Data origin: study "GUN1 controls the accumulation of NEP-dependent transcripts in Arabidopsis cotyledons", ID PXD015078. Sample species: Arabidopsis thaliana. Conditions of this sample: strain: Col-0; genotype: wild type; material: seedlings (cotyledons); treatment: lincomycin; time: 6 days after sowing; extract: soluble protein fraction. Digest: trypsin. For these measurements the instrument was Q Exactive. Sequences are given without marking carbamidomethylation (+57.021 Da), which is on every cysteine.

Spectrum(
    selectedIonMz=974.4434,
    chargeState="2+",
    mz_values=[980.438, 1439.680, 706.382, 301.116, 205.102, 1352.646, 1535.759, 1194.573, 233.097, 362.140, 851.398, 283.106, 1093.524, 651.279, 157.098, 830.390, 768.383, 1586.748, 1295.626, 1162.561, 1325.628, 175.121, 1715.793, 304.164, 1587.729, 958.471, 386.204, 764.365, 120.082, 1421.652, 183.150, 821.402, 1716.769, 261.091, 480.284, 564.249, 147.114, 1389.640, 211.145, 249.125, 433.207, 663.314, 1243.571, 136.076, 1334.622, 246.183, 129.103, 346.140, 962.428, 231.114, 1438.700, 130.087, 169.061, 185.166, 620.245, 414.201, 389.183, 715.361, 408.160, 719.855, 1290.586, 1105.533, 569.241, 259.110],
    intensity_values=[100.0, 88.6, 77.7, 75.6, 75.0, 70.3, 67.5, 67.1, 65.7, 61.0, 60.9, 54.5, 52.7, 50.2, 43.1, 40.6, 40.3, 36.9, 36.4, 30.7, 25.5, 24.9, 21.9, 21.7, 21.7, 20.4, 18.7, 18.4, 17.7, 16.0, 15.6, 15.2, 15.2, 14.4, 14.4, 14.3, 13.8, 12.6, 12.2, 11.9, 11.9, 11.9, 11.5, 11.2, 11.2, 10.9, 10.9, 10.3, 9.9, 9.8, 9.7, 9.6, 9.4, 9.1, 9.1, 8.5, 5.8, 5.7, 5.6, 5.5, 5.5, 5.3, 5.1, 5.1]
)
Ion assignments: 120.08 -> imm. F, 175.12 -> y1, 205.10 -> a2, 233.10 -> b2, 261.09 -> internal-ME, 304.16 -> y2, 362.14 -> b3, 408.16 -> internal-MEF, 433.21 -> y3, 564.25 -> y4, 651.28 -> y5, 764.37 -> y6, 851.40 -> y7, 962.43 -> y8-H2O, 980.44 -> y8, 1093.52 -> y9, 1194.57 -> y10, 1295.63 -> y11, 1352.65 -> y12, 1439.68 -> y13, 1586.75 -> y14, 1715.79 -> y15
Sequence: TMEFSGTTIESLSMEER (very high, 99%)
Elemental formula: C80H130N20O32S2; Monoisotopic mass: 1946.8601 Da; Mass error: +6.2 ppm; Backbone bonds with an ion: 15 of 16; Order taken from the database: T1-M2